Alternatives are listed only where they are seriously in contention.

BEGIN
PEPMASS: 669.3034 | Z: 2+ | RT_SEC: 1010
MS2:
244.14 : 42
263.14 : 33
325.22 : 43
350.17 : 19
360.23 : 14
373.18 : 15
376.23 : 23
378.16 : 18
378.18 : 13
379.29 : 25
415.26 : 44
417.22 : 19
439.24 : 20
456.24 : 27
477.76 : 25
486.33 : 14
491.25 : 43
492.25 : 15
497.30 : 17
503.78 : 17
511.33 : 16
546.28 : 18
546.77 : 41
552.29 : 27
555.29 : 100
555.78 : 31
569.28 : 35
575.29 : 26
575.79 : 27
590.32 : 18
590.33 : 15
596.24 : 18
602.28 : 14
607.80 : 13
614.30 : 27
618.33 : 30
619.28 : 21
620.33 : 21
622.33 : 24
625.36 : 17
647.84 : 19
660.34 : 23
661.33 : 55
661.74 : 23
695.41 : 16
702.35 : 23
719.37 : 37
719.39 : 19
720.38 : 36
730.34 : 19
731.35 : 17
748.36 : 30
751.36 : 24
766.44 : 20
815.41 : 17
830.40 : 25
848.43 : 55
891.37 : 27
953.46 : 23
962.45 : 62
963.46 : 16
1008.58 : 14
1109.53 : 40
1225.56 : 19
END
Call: LDFDQETYHIG (confidence 99%)
Modifications: none
Elemental formula: C60H84N14O21
Error: -1.0 ppm
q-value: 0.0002
Species: Saccharomyces cerevisiae
Precursor neutral mass: 1336.592 Da
Termini: one end was not made by the enzyme
Ion assignments:
* 360.23 = y6^2
* 376.23 = b3
* 491.25 = b4
* 492.25 = b4 13C
* 555.29 = y9^2
* 590.32 = y5
* 602.28 = b5-NH3
* 660.34 = parent-H2O^2
* 719.37 = y6
* 730.34 = b6-H2O
* 748.36 = b6
* 830.40 = y7-NH3
* 962.45 = y8
* 963.46 = y8 13C
* 1109.53 = y9

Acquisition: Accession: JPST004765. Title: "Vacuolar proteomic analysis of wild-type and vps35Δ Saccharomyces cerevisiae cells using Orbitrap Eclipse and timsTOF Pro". Sample organism: Saccharomyces cerevisiae. Sample conditions: strain: BY4741; material: isolated vacuoles; genotype: wild type; time: stationary phase. Enzyme used for proteolysis: trypsin. Expect fragment mass errors of up to 0.5 m/z.